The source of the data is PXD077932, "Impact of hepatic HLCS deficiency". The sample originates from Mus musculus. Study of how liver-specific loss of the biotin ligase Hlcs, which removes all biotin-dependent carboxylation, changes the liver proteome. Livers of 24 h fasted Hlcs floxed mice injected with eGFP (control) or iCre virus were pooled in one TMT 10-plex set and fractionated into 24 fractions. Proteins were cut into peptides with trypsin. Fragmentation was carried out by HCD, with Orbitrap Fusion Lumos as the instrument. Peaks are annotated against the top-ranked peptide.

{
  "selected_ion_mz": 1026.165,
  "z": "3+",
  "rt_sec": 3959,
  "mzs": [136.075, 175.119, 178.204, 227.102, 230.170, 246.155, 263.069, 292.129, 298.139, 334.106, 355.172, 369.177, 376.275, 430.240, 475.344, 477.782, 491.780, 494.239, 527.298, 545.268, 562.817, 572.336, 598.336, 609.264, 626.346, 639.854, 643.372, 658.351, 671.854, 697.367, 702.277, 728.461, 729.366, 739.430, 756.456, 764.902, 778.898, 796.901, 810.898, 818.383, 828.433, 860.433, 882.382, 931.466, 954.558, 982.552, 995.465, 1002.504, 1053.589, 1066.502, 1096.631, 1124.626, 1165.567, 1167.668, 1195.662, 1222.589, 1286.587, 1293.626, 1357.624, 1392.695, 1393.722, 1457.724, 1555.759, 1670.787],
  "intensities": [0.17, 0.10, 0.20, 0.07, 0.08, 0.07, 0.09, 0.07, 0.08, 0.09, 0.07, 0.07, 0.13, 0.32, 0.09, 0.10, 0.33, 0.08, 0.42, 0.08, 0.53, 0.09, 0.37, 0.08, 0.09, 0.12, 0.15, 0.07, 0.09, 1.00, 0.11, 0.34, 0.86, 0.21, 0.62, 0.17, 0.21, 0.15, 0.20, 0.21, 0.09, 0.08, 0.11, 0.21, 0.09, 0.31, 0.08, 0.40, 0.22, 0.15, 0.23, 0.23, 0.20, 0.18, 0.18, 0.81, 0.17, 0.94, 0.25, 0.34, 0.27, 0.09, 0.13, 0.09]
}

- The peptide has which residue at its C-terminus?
  It is arginine (R).

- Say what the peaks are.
  y12-64 = 1293.626, b12^2+ = 729.366, y11-64 = 1222.589, b5 = 756.456, b9^2+ = 562.817, b8^2+ = 527.298, y9-64 = 1002.504, b10^2+ = 598.336, a5 = 728.461, y13-64 = 1392.695, b7^2+ = 491.780, y4-64 = 430.240, b7 = 982.552, b12-64 = 1393.722, y12 = 1357.624, b9 = 1124.626, a9 = 1096.631, b8 = 1053.589, y7-64 = 818.383, b5-17 = 739.430, y8-64 = 931.466, b13^2+ = 810.898, y10-64 = 1165.567, b10 = 1195.662, a10 = 1167.668, imm(Y) = 136.075, y11 = 1286.587, b4 = 643.372, y9 = 1066.502, y14-64 = 1555.759, y7 = 882.382, y1 = 175.119, b3 = 572.336, b4-17 = 626.346, int(AM[+15.9949]D) = 334.106, int(M[+15.9949]D) = 263.069, b11^2+ = 671.854, a7 = 954.558, y15-64 = 1670.787, b12 = 1457.724, y8 = 995.465, y4 = 494.239, int(PEA) = 298.139, cleaved tag = 230.170, y5-64 = 545.268, b14^2+ = 860.433, y5 = 609.264, y6-64 = 658.351, int(AGY) = 292.129, int(PE) = 227.102, y2 = 246.155, int(PEAA) = 369.177

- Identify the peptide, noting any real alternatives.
  [+229.1629]-RGEAIPEAAAM[+15.9949]DYVAGYALC[+57.0215]LDM[+15.9949]TAR - secure

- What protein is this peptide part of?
  Oxaloacetate tautomerase FAHD1, mitochondrial (Fahd1, Q8R0F8), residues 78 to 103.

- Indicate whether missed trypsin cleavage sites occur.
  Total missed: 1 (after R1).